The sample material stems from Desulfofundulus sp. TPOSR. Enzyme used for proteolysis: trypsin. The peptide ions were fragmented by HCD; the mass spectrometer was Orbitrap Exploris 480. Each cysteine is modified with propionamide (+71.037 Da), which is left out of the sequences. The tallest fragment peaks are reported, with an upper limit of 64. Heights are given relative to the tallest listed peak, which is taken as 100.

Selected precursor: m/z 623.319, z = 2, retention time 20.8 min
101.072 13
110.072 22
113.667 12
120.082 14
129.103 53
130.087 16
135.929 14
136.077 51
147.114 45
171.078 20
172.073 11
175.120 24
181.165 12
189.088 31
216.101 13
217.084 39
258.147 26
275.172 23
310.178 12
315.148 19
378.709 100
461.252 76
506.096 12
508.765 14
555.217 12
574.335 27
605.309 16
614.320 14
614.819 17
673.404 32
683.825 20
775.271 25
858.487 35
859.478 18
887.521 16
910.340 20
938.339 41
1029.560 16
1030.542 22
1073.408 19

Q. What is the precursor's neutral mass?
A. 1244.623 Da, the result of (m/z minus 1.00728) times 2.

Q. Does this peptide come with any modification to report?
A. The answer is no.

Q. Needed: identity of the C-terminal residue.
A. That is lysine (K).

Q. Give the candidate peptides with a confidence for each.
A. TDGNGQVIWQK
Conf.: 99%

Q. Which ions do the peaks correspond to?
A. 147.114 [y1 +K]; 275.172 [y2 +Q]; 461.252 [y3 +W]; 574.335 [y4 +I]; 673.404 [y5 +V]; 858.487 [y7 +GQ]; 1029.560 [y9 +GN]; 217.084 [b2 +TD]; 129.103 [y1-H2O]; 130.087 [y1-NH3]; 258.147 [y2-NH3]; 555.217 [b6-H2O]; 189.088 [a2]; 614.320 [parent-H2O++]; 101.072 [immonium Q]; 614.819 [parent-H2O++ isotope]

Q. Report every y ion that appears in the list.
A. y1, y2, y3, y4, y5, y7 and y9.

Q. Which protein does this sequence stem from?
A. PQQ-binding-like beta-propeller repeat protein (GFC01_06495, A0A6N7IQU8, Desulfofundulus thermobenzoicus), residues 237 to 247.

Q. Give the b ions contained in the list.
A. b2.